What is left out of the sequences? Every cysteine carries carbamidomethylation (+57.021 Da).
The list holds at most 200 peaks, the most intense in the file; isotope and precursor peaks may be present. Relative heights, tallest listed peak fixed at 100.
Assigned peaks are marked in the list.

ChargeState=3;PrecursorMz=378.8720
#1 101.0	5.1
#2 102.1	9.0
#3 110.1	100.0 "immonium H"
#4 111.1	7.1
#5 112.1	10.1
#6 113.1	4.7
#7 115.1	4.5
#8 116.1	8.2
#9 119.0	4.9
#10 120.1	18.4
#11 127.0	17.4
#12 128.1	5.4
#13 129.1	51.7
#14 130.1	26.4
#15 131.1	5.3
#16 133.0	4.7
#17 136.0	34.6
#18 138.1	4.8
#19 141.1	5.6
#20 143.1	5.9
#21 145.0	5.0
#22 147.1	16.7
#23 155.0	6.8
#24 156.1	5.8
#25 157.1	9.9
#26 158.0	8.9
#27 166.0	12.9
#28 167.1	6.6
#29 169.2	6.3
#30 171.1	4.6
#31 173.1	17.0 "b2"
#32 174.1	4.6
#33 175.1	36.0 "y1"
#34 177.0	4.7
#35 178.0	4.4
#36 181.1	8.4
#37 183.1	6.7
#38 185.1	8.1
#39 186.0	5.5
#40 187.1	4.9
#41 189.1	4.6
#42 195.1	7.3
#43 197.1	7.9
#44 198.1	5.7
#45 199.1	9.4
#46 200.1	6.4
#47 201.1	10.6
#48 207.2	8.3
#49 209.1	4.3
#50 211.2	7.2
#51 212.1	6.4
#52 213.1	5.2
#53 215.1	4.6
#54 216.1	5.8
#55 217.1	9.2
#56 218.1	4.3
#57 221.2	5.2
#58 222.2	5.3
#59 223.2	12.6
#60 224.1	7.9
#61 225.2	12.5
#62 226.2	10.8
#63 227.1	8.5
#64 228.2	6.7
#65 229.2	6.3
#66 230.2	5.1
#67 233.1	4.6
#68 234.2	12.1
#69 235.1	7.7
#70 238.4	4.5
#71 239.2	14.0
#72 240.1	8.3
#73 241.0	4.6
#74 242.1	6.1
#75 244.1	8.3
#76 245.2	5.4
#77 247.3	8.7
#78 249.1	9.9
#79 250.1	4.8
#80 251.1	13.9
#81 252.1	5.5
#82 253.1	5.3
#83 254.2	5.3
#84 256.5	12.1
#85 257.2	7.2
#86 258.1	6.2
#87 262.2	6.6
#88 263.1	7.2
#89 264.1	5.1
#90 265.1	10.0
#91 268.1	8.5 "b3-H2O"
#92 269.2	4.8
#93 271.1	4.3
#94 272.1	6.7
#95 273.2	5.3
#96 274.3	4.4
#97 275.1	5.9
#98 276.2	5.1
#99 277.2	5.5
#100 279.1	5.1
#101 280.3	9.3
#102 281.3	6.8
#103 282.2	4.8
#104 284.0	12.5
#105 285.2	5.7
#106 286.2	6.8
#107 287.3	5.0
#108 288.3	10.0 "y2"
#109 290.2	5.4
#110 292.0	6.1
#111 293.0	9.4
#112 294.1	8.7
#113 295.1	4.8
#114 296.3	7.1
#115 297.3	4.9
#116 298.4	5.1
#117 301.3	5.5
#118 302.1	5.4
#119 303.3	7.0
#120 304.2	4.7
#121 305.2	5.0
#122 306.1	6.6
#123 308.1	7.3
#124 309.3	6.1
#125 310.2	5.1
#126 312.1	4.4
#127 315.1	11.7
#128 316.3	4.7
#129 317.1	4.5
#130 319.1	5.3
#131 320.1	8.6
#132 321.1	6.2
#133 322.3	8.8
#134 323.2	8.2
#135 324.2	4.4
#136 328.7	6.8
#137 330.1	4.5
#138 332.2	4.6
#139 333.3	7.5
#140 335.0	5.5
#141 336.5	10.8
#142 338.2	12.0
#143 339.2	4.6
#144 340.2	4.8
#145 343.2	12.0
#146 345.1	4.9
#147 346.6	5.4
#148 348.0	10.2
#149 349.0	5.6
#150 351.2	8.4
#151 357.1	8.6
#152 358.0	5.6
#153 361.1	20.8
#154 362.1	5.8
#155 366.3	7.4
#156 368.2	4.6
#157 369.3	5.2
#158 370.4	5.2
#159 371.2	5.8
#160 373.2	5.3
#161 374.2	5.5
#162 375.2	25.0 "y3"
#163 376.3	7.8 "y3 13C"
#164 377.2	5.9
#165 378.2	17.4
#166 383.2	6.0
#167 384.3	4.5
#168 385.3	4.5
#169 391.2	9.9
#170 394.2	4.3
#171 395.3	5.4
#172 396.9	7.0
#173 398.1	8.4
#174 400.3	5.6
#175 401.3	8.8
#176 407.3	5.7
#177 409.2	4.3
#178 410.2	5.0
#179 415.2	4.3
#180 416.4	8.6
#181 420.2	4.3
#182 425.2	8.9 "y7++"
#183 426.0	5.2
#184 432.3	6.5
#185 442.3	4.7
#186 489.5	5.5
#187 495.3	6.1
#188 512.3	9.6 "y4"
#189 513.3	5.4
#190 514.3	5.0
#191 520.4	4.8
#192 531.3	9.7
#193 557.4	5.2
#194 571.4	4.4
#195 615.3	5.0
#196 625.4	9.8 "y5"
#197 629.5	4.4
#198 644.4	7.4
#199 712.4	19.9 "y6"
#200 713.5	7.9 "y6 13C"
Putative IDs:
1) GDLHSLHSLR 0.99
Molecular formula: C48H79N17O15
Calculated mass: 1133.5942 Da
Precursor error: +0.0 ppm
Share of listed intensity explained: 16%
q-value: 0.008
Protein: Xin actin-binding repeat-containing protein 1 (Xirp1, O70373)
Position in protein: 940-949
Precursor neutral mass: 1133.594 Da
Order not fixed by the main ion series: G1-D2

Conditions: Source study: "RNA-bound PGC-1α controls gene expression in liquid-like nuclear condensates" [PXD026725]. The biological source of the sample is Mus musculus. The proteins underwent trypsin digestion. Expect fragment mass errors of up to 0.5 m/z.